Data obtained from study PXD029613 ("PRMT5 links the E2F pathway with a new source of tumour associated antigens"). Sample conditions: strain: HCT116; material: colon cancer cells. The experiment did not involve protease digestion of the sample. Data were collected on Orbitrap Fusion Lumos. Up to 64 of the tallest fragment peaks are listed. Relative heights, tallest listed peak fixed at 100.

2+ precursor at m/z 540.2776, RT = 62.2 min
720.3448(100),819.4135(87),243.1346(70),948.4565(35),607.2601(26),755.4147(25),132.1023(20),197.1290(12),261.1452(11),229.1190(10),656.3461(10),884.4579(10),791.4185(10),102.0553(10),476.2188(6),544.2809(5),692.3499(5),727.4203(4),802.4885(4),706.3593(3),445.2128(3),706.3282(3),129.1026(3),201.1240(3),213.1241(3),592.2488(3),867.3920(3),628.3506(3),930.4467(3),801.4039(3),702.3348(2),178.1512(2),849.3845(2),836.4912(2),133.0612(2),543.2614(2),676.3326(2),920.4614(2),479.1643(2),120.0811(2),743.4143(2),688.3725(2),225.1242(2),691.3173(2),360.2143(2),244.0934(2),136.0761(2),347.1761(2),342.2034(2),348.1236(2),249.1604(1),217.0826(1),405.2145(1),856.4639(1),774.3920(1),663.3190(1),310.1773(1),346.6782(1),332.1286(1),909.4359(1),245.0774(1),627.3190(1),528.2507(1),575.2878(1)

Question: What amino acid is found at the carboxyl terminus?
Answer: It is leucine or isoleucine (L/I).

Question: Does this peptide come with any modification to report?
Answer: Yes, as follows: oxidation on M2.

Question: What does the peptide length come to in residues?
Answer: It contains 9 residues.

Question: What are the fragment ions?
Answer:
132.1023  y1 +L
261.1452  y2 +E
360.2143  y3 +V
347.1761  b3 +KM(ox)A
476.2188  b4 +E
607.2601  b5 +M
720.3448  b6 +L
819.4135  b7 +V
948.4565  b8 +E
243.1346  y2-H2O
342.2034  y3-H2O
543.2614  b5-CH4SO
656.3461  b6-CH4SO
702.3348  b6-H2O
755.4147  b7-CH4SO
801.4039  b7-H2O
884.4579  b8-CH4SO
930.4467  b8-H2O
692.3499  a6
791.4185  a7
920.4614  a8
201.1240  int(VE-CO)
229.1190  int(VE)
332.1286  int(AEM)
348.1236  int(M(ox)AE)
445.2128  int(AEML)
479.1643  int(M(ox)AEM)
102.0553  imm(E)

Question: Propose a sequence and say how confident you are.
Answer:
1) KM(ox)AEMLVEL: 99%

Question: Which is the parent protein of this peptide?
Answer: MORF4 family-associated protein 1-like 1 (MRFAP1L1, Q96HT8), residues 109 to 117 (not unique: other genes encoding it, 1).

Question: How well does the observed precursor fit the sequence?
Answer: The error is +0.4 ppm relative to the theoretical m/z of 540.2774.